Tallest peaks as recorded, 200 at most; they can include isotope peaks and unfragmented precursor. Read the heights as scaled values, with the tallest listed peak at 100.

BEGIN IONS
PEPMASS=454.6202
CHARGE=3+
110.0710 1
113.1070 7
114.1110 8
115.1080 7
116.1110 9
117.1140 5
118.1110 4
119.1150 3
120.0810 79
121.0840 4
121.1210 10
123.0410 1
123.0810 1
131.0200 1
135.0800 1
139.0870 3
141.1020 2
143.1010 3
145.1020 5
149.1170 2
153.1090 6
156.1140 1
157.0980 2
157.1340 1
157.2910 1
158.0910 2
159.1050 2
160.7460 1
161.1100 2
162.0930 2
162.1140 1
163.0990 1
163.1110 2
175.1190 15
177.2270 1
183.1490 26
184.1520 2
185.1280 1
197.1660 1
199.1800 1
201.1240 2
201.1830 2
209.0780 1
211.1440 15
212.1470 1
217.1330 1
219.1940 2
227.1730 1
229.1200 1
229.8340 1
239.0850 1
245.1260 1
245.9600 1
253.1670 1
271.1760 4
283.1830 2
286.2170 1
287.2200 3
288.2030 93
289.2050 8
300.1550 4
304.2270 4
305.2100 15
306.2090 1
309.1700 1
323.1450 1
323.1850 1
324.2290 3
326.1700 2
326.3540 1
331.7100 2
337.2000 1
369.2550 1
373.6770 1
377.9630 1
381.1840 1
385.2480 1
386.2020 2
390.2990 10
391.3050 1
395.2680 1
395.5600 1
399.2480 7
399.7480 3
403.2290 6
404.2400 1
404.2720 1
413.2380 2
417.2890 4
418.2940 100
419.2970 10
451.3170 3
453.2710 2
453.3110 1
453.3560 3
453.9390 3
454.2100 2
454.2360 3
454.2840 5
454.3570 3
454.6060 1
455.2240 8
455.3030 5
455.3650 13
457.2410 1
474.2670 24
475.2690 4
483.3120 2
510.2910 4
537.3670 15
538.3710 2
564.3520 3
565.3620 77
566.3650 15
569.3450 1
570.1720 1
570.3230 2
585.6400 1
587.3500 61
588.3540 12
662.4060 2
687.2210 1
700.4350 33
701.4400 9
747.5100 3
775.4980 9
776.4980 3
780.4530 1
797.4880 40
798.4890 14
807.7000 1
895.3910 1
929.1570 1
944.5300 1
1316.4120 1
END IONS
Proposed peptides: {"(itraq8)-LFPLLADIR": "99%"}
Elemental formula: C58[13C]7H108N15[15N]O15; Mass error: +0.2 ppm; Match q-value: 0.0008; Protein's organism: Phaeodactylum tricornutum; Observed mass: 1360.839 Da; Residues the ladder does not order: none
Assignments:
113.1070	tag reporter
114.1110	tag reporter
115.1080	tag reporter
116.1110	tag reporter
117.1140	tag reporter
118.1110	tag reporter
119.1150	tag reporter
121.1210	tag reporter
157.1340	int(LA-CO)
158.0910	y1-NH3
175.1190	y1
183.1490	int(PL-CO)
184.1520	int(PL-CO) isotope
185.1280	int(LA)
199.1800	int(LL-CO)
201.1240	int(DI-CO)
211.1440	int(PL)
212.1470	int(PL) isotope
217.1330	int(FP-CO)
227.1730	int(LL)
229.1200	int(DI)
245.1260	int(FP)
271.1760	y2-NH3
288.2030	y2
289.2050	y2 isotope
300.1550	int(LAD)
305.2100	whole tag
324.2290	int(PLL)
386.2020	y3-NH3
390.2990	a1
391.3050	a1 isotope
395.2680	int(PLLA)
399.2480	y7++
399.7480	y7++ isotope
403.2290	y3
413.2380	int(LLAD)
418.2940	b1
419.2970	b1 isotope
457.2410	y4-NH3
474.2670	y4
475.2690	y4 isotope
510.2910	int(PLLAD)
537.3670	a2
538.3710	a2 isotope
565.3620	b2
566.3650	b2 isotope
569.3450	y5-H2O
570.3230	y5-NH3
587.3500	y5
588.3540	y5 isotope
700.4350	y6
701.4400	y6 isotope
747.5100	a4
775.4980	b4
776.4980	b4 isotope
780.4530	y7-NH3
797.4880	y7
798.4890	y7 isotope

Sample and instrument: Organism: Phaeodactylum tricornutum. The diatom Phaeodactylum tricornutum was grown under varying iron levels over a diel cycle, or under short-term nitrogen changes with different nitrogen sources. The proteome and phosphoproteome were profiled with iTRAQ labelling to find phosphorylation changes tied to nutrient status. Digestion was done with trypsin. The mass spectrometer used for acquisition was LTQ Orbitrap Velos.